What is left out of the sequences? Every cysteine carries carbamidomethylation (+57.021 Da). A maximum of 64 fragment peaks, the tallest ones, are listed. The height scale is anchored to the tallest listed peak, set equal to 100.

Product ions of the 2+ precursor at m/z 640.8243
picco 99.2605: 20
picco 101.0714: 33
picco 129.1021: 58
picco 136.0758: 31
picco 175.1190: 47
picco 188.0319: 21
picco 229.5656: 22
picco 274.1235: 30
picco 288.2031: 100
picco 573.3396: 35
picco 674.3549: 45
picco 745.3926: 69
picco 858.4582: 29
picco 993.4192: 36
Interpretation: KMFGEDREIR [0.90]
Modified residues: none
Error: -0.2 ppm
Share of listed intensity explained: 32%
Bonds covered: 3 of 9
Taxon: Bacillus atrophaeus
Observed mass: 1279.634 Da
Interpreted peaks: y1 = 175.1190 | y2 = 288.2031 | y4 = 573.3396

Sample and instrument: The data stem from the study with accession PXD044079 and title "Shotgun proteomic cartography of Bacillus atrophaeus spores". In terms of species, the sample is from Bacillus atrophaeus ATCC 9372. Conditions of this sample: strain: ATCC 9372; material: spores; extract: SDS-PAGE single band, trypsin digest. The protease here was trypsin. Instrument = Q Exactive HF.